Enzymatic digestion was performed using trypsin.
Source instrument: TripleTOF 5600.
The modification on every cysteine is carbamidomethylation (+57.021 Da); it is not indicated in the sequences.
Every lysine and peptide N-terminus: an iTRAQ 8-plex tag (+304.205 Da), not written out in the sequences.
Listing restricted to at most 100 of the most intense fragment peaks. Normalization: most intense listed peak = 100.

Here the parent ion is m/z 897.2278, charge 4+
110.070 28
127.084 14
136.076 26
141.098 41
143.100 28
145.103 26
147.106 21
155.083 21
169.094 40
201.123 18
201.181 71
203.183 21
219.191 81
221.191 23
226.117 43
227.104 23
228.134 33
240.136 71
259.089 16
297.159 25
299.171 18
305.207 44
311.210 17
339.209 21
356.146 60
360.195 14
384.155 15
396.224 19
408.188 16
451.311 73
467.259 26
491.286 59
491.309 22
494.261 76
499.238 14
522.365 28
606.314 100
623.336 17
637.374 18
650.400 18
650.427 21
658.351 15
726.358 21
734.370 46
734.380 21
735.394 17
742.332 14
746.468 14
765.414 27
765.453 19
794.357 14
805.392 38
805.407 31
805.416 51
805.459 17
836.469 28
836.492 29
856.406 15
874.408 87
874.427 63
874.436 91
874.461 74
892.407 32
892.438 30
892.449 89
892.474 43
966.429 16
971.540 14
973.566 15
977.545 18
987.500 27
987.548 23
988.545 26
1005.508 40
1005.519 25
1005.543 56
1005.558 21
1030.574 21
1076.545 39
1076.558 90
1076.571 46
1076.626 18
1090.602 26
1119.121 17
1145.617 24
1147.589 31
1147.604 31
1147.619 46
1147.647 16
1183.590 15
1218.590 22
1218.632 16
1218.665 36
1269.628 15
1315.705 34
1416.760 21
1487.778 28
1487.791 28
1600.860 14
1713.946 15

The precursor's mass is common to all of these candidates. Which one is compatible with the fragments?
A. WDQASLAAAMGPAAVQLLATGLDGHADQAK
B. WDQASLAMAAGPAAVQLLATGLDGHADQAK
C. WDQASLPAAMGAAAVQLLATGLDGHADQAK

It is A, WDQASLAAAMGPAAVQLLATGLDGHADQAK. The matched b and y ions number 22 for A, 20 for B and 17 for C.

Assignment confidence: high, 99%
Labelled peaks: 110.070 -> Imm-H, 226.117 -> internal GPA, 240.136 -> internal PAA, 297.159 -> internal GPAA, 299.171 -> internal AVQ, 451.311 -> y(1), 467.259 -> internal PAAVQ, 491.286 -> b(1), 522.365 -> y(2), 606.314 -> b(2), 658.351 -> y(10)^2+, 734.380 -> b(3), 735.394 -> y(12)-H2O^2+, 765.453 -> y(4), 805.416 -> b(4), 836.469 -> y(5), 874.436 -> b(5)-H2O, 892.449 -> b(5), 1005.519 -> b(6), 1030.574 -> y(7), 1076.571 -> b(7), 1090.602 -> y(19)^2+, 1119.121 -> y(20)^2+, 1147.604 -> b(8), 1218.632 -> b(9), 1315.705 -> y(10), 1416.760 -> y(11), 1487.778 -> y(12), 1600.860 -> y(13), 1713.946 -> y(14)